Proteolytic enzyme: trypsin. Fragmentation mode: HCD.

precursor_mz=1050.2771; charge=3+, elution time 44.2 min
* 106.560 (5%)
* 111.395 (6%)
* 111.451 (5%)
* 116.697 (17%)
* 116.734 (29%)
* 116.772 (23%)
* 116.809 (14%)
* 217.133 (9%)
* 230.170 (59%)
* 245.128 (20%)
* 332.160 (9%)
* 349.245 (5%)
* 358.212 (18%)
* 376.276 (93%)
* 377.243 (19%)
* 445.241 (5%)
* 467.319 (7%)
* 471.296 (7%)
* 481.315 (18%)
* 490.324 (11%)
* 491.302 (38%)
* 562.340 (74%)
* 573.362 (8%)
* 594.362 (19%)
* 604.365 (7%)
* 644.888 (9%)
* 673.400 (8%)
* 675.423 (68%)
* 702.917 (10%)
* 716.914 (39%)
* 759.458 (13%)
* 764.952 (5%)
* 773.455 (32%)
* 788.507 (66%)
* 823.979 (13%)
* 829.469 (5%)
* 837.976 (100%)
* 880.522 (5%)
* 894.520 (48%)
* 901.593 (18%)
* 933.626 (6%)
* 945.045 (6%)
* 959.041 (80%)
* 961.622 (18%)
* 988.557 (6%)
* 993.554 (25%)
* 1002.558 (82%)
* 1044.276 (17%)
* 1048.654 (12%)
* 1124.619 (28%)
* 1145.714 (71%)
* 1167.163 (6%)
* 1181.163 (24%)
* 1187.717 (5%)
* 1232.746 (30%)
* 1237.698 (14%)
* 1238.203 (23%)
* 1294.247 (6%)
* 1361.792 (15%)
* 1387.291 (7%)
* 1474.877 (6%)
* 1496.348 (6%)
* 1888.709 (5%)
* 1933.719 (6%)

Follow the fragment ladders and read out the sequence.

Converting the precursor at m/z 1050.2771 (3+) to neutral mass gives 3147.809 Da.

With water plus a proton (19.018) as the starting point, the y ladder from the C-terminus reads:
y1 376.276: +357.258 = K(+229.16)
y2 491.302: +115.026 = D
y3 562.340: +71.038 = A
y4 675.423: +113.083 = L/I
y5 788.507: +113.084 = L/I
y6 901.593: +113.086 = L/I
y7 1048.654: +147.061 = F
y8 1145.714: +97.060 = P
y9 1232.746: +87.032 = S
y10 1361.792: +129.046 = E
y11 1474.877: +113.085 = L/I
Taking the last y ion from MH+ leaves 1673.94 = residues left unassigned

Beginning at a proton (1.007), read the b ions from the N-terminus:
b1 377.243: +376.236 = F with the terminal +229.16
b2 490.324: +113.081 = L/I
b3 604.365: +114.041 = N
b4 961.622: +357.257 = K(+229.16)
b6 1187.717: +226.095 = perhaps E + P (order unknown)

Given the precursor mass, the b ion at 1187.717 and the y ion at 1474.877 break bonds that are 487.23 apart: residues left unassigned

Combined: [TMT6plex]-FLNK[TMT6plex]<226.095><487.23>LESPFLLLADK[TMT6plex]. These steps give only the mass of each gap. Leu and Ile weigh the same, so both are written L.

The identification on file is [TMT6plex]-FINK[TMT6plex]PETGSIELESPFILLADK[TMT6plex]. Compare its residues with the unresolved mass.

PE weighs 226.095, for the gap of 226.095.
TGSIE weighs 487.228, for the gap of 487.23.
The peptide's calculated mass is 3147.804 Da.

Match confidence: confident, 99%
Marked peaks: b11^2 at 837.98; y1 at 376.28; b14^2 at 1002.56; b13^2 at 959.04; y3 at 562.34; y8 at 1145.71; y4 at 675.42; y5 at 788.51; cleaved tag at 230.17; b12^2 at 894.52; b9^2 at 716.91; y2 at 491.30; b10^2 at 773.46; y9 at 1232.75; b16^2 at 1124.62; b14-18^2 at 993.55; b17^2 at 1181.16; b18^2 M+1 at 1238.20; internal PF at 245.13; b1 at 377.24; b6^2 at 594.36; b4 at 961.62; internal PFI at 358.21; b4^2 at 481.32; y6 at 901.59; p-18^3 at 1044.28; y10 at 1361.79; b18^2 at 1237.70; y7 at 1048.65; b2 at 490.32; b7^2 at 644.89; internal PF-28 at 217.13; internal SPF at 332.16; y8^2 at 573.36; b8^2 at 673.40; internal PFIL at 471.30; b21^2 at 1387.29; b3 at 604.37; y11 at 1474.88; a4 at 933.63; b19^2 at 1294.25; a1 at 349.25; b10-17^2 at 764.95; b11-17^2 at 829.47; internal SPFI at 445.24; b6 at 1187.72